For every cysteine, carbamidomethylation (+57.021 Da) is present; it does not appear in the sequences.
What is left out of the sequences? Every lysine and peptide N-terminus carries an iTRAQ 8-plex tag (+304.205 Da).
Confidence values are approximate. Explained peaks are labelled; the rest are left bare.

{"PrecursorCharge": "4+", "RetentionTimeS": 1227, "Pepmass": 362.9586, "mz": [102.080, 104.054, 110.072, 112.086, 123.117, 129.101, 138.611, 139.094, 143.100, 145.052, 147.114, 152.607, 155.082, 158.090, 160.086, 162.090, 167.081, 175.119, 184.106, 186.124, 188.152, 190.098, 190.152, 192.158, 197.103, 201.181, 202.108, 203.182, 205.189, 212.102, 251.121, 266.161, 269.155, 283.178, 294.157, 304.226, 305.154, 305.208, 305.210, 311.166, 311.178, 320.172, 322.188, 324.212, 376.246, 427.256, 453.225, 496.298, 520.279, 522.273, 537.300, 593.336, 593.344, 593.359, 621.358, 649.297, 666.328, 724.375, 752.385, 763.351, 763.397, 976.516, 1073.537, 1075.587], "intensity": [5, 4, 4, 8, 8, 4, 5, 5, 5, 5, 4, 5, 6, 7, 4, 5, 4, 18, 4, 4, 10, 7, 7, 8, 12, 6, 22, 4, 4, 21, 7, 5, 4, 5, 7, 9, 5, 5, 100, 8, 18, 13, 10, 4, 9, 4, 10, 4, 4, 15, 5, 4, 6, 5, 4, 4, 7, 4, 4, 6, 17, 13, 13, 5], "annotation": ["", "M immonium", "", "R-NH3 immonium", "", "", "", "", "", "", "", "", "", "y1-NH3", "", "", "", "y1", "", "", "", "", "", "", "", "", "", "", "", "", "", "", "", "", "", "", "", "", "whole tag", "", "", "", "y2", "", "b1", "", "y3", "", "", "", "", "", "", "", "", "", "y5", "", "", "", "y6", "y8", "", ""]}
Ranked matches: {"APGRPNVMFR": "confident, 99%"}
Modifications: only the fixed ones
Error: +1.9 ppm
Matched intensity: 37%
Cleavages seen: 7 of 9
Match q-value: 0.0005
Protein: Collagen alpha-4(VI) chain-like (COL6A3, A0ABI7ZRI3)
Position in protein: 1049-1058
Species: Felis catus
Neutral mass: 1447.805 Da

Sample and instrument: The sample comes from Felis catus. Recorded for this sample: time: 7 days post-infection. Cleaved with trypsin. MS used: TripleTOF 5600.